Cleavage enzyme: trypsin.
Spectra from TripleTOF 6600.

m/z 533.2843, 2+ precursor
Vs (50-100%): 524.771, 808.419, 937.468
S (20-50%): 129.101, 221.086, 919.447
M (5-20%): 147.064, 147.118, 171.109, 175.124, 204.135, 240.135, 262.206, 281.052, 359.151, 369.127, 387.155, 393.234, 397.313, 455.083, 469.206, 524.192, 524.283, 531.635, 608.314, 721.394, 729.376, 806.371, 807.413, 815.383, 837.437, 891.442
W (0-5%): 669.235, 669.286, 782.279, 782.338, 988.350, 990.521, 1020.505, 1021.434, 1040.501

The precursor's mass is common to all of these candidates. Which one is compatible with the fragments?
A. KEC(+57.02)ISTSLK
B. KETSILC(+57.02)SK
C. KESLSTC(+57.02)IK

Answer: C, KESLSTC(+57.02)IK. The b and y ions that match come to 4 for A, 3 for B and 6 for C.

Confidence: confident
Peak assignments: 937.47 [y8] | 808.42 [y7] | 524.77 [prec-NH3^2] | 129.10 [y1-H2O] | 919.45 [b8] | 524.28 [prec-H2O^2] | 608.31 [y5] | 240.14 [b2-H2O] | 806.37 [b7] | 721.39 [y6]